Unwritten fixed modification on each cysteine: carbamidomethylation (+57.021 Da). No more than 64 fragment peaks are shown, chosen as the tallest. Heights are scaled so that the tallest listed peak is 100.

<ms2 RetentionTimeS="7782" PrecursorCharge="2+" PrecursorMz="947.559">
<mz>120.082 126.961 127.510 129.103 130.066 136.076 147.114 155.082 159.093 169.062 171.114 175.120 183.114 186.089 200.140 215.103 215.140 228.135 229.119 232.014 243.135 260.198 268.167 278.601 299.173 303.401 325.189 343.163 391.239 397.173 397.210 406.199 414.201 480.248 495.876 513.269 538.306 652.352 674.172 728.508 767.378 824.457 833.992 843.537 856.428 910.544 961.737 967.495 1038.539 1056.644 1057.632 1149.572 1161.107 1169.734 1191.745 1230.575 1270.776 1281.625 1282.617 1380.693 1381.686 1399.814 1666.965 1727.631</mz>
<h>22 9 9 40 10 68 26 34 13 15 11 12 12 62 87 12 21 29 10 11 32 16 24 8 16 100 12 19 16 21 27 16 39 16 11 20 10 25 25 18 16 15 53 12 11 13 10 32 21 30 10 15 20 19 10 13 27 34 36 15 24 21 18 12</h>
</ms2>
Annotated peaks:
- y1, 147.114
- y2, 260.198
- y6, 728.508
- y7, 843.537
- y9, 1056.644
- y10, 1169.734
- y11, 1270.776
- y12, 1399.814
- y15, 1666.965
- y15^2+, 833.992
- b2, 228.135
- b3, 325.189
- y1-H2O, 129.103
- b11-NH3, 1149.572
- a2, 200.140
- IPG internal, 268.167
- PGIE internal, 397.210
First choice: NIPGIETINVDKLNLLK
Confidence: 99%
Could also be: none
Mods: none; Intensity explained: 32%; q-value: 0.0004; Protein match: Large ribosomal subunit protein uL4 (RpL4, P09180); Organism: Drosophila melanogaster; Precursor neutral mass: 1893.103 Da; Residues the ladder does not order: N1-I2, G4-I5, N9-V10, K12-L15

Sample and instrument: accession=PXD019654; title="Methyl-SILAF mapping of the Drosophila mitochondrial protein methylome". The sample analysed here came from Drosophila melanogaster. The protein sample was treated with trypsin for digestion. For these spectra the fragmentation method was HCD.